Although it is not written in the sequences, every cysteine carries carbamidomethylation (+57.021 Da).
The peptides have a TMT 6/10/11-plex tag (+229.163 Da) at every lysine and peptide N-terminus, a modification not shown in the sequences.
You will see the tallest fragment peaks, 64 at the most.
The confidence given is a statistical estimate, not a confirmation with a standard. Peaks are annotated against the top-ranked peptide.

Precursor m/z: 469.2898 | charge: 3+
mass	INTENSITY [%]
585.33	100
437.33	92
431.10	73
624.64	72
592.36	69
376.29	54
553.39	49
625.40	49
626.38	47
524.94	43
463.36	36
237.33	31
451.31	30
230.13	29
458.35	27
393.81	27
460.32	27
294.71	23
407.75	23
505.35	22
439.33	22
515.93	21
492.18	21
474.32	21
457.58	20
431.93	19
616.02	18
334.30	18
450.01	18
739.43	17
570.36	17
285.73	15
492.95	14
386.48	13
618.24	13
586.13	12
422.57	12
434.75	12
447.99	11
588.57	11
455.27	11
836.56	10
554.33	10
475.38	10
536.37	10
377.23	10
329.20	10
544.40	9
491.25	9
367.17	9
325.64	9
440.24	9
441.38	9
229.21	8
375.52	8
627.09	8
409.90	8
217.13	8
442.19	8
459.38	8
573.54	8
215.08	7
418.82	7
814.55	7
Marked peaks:
| m/z | ion |
|---|---|
| 376.29 | y1 |
| 505.35 | y2 |
| 592.36 | y3 |
| 739.43 | y4 |
| 836.56 | y5 |
| 418.82 | y5(2+) |
| 386.48 | b1 |
| 229.21 | b2(2+) |
| 570.36 | b3 |
| 285.73 | b3(2+) |
| 334.30 | b4(2+) |
| 814.55 | b5 |
| 407.75 | b5(2+) |
| 451.31 | b6(2+) |
| 515.93 | b7(2+) |
| 409.90 | y5-18(2+) |
| 439.33 | b2-18 |
| 553.39 | b3-17 |
| 463.36 | precursor-18(3+) |
| 377.23 | y1 M+1 |
| 440.24 | b2-18 M+1 |
| 554.33 | b3-17 M+1 |
Candidates:
1. RALPFSEK	99%
Modified residues: only the fixed ones
Mass error: -1.4 ppm
Backbone bonds with an ion: 7 of 7
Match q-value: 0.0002
Protein match: Mitotic deacetylase-associated SANT domain protein (MIDEAS, Q6PJG2)
Position in protein: 1014-1021
Protein's organism: Homo sapiens
Residues whose order the peaks leave open: none

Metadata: Sample origin: Homo sapiens. The enzyme used for digestion was trypsin. The instrument was Orbitrap Fusion Lumos, and the fragmentation method was CID. The fragment scans are low resolution (about ±0.5 m/z).